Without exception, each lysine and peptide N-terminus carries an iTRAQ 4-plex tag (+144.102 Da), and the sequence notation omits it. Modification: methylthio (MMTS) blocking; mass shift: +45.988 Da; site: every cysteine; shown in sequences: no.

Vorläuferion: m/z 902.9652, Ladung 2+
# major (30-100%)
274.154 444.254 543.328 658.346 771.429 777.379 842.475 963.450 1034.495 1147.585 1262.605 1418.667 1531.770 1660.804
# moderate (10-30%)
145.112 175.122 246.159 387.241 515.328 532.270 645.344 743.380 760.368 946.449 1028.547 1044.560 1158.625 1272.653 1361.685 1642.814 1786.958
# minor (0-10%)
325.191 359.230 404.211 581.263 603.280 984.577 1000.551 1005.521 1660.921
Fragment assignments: 175.122 = y_1 +R | 581.263 = y_4 +QYD | 777.379 = y_6 +PV | 963.450 = y_7 +W | 1034.495 = y_8 +A | 1147.585 = y_9 +I | 1262.605 = y_10 +D | 1361.685 = y_11 +V | 1418.667 = y_12 +G | 1531.770 = y_13 +L | 274.154 = b_1 +E | 387.241 = b_2 +L | 444.254 = b_3 +G | 543.328 = b_4 +V | 658.346 = b_5 +D | 771.429 = b_6 +I | 842.475 = b_7 +A | 1028.547 = b_8 +W | 760.368 = y_6-NH3 | 946.449 = y_7-NH3 | 246.159 = a_1 | 515.328 = a_4 | 1000.551 = a_8
Top candidate: ELGVDIAWPVQYDR (near certain, 99%)
Modifications: only the fixed ones
Chemical formula: C80[13C]3H125N20[15N]O24
Monoisotopic mass: 1803.9277 Da
Precursor error: -6.6 ppm
Intensity explained: 76%
From protein: NADH:flavin oxidoreductase/NADH oxidase (DN052_14770, A0A2W1KKF6)
Organism: Acidithiobacillus ferrooxidans
Order not shown by the fragments: P9-V10, Q11-D13

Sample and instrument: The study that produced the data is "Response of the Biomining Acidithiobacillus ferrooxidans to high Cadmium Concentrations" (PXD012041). Taxon: Acidithiobacillus ferrooxidans ATCC 53993. Cells washed, sonicated; proteins precipitated, reduced (TCEP), alkylated (MMTS), trypsin-digested, iTRAQ 4-plex labelled (114 control, 115 adapted 100 mM CdSO4, 116 75 mM CdSO4 shock), pooled; nanoLC C18 250 min gradient, TripleTOF 5600 IDA. Sample conditions: strain: ATCC 53993; material: cells; itraq mix: control (114), adapted to 100 mM CdSO4 (115), 60 min shock in 75 mM CdSO4 (116). enzyme=trypsin. For these measurements the instrument was TripleTOF 5600.